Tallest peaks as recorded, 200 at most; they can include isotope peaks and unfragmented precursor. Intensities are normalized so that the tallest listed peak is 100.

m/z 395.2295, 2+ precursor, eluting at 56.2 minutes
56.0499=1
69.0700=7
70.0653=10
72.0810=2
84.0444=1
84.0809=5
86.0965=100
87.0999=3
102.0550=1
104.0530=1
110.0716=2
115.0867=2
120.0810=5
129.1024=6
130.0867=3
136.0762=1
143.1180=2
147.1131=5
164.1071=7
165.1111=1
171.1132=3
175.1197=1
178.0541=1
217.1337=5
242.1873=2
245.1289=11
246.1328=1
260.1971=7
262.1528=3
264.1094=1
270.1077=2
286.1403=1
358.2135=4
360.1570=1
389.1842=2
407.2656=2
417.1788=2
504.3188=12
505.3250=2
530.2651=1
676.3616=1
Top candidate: IGDPFLK
Confidence: 99%
Next best: -
Modifications: none | Molecular formula: C38H60N8O10 | Precursor mass error: +1.5 ppm | Matched intensity: 86% | Protein: Small ribosomal subunit protein eS1 (BN1205_022930, B9PGG2) | Location: 20-26 | Species: Toxoplasma gondii
Peak labels: 147.1131 = y1+ | 260.1971 = y2+ | 407.2656 = y3+ | 504.3188 = y4+ | 676.3616 = y6+ | 171.1132 = b2+ | 286.1403 = b3+ | 530.2651 = b5+ | 129.1024 = y1-H2O+ | 130.0867 = y1-NH3+ | 242.1873 = y2-H2O+ | 143.1180 = a2+ | 217.1337 = internal-PF-CO | 245.1289 = internal-PF | 270.1077 = internal-GDP | 358.2135 = internal-PFL | 360.1570 = internal-DPF | 417.1788 = internal-GDPF | 70.0653 = imm(P) | 84.0809 = imm(K-NH3) | 86.0965 = imm(L/I) | 120.0810 = imm(F) | 87.0999 = imm(L/I) 13C | 246.1328 = internal-PF 13C | 505.3250 = y4+ 13C

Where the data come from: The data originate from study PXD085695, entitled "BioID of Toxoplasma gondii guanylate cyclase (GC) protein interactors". Species of origin: Toxoplasma gondii RH. Enzymatic digestion was performed using trypsin. Spectra from Q Exactive.